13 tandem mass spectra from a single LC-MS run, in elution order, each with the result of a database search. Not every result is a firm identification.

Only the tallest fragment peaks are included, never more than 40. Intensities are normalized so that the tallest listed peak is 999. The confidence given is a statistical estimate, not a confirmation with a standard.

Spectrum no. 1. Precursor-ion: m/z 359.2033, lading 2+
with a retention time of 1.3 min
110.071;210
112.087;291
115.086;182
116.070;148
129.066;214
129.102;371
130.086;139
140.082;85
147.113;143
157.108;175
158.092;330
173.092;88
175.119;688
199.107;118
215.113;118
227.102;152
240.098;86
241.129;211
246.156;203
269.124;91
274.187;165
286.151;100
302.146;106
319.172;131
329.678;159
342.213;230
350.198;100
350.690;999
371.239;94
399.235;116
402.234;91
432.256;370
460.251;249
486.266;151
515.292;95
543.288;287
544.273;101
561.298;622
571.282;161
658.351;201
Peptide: no confident match

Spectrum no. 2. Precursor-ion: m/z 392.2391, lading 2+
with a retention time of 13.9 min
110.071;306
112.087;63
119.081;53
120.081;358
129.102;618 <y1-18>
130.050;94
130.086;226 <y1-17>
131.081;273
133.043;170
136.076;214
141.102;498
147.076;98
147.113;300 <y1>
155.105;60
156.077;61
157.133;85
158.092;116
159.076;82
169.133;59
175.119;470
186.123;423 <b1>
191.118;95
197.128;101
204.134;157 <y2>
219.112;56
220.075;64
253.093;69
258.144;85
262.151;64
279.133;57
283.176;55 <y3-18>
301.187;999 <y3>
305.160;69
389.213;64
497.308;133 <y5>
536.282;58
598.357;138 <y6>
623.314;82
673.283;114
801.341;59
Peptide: [+57.0215]-KTPVPGK 0.80; K[+57.0215]TPVPGK 0.10

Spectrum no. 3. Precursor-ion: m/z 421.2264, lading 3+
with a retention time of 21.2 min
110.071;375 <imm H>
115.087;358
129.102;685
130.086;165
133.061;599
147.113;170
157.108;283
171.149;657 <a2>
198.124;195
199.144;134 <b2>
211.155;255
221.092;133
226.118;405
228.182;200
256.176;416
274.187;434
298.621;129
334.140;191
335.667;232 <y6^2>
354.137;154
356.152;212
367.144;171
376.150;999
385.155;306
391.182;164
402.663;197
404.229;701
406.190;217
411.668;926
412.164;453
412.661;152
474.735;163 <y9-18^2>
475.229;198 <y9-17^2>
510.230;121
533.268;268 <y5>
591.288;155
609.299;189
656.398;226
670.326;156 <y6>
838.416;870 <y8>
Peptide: VVPQPAHSSRPS 0.80

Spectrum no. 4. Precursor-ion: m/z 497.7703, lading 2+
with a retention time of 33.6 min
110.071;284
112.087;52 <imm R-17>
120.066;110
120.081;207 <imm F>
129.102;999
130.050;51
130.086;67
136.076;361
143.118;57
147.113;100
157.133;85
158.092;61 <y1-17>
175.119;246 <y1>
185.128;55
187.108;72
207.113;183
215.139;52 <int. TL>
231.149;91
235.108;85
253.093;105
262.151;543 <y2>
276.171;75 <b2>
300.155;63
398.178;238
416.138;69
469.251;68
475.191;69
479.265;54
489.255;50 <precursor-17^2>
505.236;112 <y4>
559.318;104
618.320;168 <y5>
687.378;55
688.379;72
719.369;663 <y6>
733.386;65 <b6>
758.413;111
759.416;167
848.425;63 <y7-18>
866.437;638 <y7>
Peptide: KFTLQDSR 0.99
Precursor mass error: +1.7 ppm; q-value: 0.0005; Order taken from the database: Q5-D6

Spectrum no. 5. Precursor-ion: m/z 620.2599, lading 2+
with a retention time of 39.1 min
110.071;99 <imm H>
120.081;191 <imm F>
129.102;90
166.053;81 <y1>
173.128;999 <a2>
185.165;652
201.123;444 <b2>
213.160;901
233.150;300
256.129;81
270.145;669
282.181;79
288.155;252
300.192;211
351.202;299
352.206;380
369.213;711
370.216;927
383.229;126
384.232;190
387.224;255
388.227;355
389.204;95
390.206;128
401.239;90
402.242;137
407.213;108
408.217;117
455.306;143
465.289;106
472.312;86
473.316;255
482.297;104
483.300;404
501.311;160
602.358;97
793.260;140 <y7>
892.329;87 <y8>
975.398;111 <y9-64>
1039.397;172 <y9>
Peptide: TVFVGHTGDC[+57.0215]M[+15.9949] 0.70

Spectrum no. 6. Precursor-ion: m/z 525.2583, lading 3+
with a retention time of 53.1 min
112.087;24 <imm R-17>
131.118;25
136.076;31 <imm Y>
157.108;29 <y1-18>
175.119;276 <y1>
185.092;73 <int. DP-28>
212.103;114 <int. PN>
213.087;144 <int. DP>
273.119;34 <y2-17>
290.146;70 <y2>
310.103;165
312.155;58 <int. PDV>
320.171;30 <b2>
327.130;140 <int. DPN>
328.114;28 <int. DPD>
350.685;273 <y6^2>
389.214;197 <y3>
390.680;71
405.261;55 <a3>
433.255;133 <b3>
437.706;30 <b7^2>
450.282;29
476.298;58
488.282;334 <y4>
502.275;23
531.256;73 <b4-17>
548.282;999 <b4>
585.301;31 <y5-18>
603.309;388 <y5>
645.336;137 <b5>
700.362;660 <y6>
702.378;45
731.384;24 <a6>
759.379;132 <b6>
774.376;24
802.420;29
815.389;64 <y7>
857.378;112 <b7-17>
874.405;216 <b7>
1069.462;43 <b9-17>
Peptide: RYLDPNDPDVVDR 0.99
Precursor mass error: -0.1 ppm; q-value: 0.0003; Order taken from the database: R1-Y2

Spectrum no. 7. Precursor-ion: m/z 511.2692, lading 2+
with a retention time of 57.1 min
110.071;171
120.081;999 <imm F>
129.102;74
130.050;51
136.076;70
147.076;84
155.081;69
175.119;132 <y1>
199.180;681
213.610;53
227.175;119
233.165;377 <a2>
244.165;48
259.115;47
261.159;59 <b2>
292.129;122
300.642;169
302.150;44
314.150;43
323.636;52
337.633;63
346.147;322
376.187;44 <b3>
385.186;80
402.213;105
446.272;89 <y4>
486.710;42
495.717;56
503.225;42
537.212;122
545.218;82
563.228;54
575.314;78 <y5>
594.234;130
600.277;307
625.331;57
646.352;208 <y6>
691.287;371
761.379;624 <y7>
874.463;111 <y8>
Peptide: FLDAETVAR 0.99
Precursor mass error: -0.2 ppm; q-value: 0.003; Order taken from the database: T6-A8

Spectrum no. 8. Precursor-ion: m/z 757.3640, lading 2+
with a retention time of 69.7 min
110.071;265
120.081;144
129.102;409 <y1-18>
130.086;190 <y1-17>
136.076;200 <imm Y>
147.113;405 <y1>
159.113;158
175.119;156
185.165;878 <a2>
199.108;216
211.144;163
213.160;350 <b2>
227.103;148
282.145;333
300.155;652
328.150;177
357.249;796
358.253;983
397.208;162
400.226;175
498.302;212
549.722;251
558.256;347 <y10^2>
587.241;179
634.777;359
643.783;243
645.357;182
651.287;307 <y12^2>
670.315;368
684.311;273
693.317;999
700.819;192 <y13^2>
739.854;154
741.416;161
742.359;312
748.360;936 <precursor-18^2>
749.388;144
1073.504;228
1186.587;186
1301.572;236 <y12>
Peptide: LVADNYASPELGVK with a calcium ion in place of two protons (+37.947 Da); the site is not settled 0.40

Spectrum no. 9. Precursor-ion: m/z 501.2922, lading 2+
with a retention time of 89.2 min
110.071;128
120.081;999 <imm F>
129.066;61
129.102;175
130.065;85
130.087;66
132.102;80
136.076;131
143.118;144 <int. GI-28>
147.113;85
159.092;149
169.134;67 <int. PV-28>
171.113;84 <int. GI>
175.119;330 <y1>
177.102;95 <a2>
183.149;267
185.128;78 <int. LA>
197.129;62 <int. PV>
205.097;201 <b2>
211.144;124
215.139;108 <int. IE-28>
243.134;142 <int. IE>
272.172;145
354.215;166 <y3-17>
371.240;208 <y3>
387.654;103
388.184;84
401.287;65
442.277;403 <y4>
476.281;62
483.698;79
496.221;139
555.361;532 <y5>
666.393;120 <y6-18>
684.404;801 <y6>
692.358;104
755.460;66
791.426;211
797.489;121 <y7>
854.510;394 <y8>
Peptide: FGIELAPVR 0.99
Precursor mass error: -0.7 ppm; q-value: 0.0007; Order taken from the database: P7-V8

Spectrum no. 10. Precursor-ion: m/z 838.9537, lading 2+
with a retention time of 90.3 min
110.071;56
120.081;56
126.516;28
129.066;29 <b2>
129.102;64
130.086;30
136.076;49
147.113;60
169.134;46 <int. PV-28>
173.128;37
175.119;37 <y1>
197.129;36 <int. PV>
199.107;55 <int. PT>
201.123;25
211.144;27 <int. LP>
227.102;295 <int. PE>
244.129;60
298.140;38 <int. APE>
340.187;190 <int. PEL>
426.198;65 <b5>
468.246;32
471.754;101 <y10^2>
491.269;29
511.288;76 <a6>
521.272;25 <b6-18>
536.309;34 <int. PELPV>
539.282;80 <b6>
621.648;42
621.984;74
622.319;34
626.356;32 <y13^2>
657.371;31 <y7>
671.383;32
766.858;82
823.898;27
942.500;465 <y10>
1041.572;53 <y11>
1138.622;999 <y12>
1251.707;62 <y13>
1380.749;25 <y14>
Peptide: GAAPELPVPTSGPLAGSR 0.90
Precursor mass error: +2.1 ppm; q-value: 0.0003; Order taken from the database: G1-A2, A3-P4, P9-S11, G12-S17

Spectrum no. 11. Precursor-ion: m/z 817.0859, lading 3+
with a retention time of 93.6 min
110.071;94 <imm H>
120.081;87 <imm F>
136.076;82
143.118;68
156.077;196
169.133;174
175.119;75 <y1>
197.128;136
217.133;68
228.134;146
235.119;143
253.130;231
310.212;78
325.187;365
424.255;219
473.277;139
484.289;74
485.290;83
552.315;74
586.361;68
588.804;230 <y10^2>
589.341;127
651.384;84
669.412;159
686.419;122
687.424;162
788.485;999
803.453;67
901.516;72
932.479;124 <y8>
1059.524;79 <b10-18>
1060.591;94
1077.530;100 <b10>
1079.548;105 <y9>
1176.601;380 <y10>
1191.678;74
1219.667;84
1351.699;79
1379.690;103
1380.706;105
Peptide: SQPHQVLASEPVPFSDLQQVSR 0.60

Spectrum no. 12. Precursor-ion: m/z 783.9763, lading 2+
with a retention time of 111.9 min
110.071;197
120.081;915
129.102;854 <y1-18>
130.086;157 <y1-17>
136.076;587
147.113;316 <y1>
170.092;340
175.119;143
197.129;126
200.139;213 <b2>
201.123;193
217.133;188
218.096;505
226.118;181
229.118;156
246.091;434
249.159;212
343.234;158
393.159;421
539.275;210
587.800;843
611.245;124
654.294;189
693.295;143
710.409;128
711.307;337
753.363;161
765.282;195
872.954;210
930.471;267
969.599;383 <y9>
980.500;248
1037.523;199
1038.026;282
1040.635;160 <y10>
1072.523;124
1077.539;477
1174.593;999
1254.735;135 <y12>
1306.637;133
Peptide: AKLDVAPISDIIAIK 0.85
Precursor mass error: -0.8 ppm; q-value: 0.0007; Order taken from the database: A1-K2, D4-V5, P7-I14

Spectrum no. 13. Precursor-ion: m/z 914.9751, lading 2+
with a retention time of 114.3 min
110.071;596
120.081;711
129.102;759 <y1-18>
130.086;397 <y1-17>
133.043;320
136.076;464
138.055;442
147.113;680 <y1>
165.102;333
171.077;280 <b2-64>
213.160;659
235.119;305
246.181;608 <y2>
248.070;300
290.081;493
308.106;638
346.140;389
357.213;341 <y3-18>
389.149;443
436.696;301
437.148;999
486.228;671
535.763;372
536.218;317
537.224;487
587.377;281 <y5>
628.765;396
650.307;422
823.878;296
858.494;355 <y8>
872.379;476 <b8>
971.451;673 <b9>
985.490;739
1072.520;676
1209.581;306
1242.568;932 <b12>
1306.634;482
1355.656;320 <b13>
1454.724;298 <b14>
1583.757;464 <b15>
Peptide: M[+15.9949]SINAE[-18.0106]EVVVGDLVEVK 0.15; M[+15.9949]SINAEE[-18.0106]VVVGDLVEVK 0.15; M[+15.9949]S[-18.0106]INAEEVVVGDLVEVK 0.10

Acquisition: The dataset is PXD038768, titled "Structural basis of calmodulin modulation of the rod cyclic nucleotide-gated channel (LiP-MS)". Origin (species): Bos taurus. The sample: material: rod outer segment membranes. Digestion was done with trypsin. Note that the data were acquired on Orbitrap Exploris 480 with HCD fragmentation.